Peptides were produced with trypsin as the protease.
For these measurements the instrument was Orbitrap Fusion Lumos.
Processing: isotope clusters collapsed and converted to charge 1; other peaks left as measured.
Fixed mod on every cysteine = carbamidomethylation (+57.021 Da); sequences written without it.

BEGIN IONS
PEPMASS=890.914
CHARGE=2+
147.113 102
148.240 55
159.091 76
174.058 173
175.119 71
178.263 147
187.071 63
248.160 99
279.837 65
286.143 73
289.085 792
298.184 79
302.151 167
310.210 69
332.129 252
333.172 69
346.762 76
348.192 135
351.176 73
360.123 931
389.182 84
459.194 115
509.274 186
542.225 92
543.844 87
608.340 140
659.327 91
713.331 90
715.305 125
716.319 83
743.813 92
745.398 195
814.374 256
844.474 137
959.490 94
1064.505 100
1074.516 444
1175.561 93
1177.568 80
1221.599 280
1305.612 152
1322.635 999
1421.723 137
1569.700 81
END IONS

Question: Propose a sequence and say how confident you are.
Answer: [Acetyl]-MDAVTFDDVHVNFTK [high]

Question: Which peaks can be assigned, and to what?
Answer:
147.113 y1
248.160 y2
509.274 y4
608.340 y5
745.398 y6
844.474 y7
959.490 y8
1074.516 y9
1221.599 y10
1322.635 y11
1421.723 y12
174.058 b1
289.085 b2
360.123 b3
459.194 b4
1305.612 y11-NH3
542.225 b5-H2O
332.129 a3
187.071 int. DA
348.192 int. VTF
351.176 int. HVN

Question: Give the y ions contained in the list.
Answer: y1, y2, y4, y5, y6, y7, y8, y9, y10, y11 and y12.

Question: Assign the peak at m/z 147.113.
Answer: m/z 147.113 is identified as y1, representing the last residue (K), charge 1+.

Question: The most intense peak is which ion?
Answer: What appears at m/z 1322.635 is y11, namely the last 11 residues (TFDDVHVNFTK), charge 1+.

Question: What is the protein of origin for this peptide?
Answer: Zinc finger protein 997 (Zfp997, A0A571BGF1), residues 1 to 15; it is shared, with other genes numbering 2.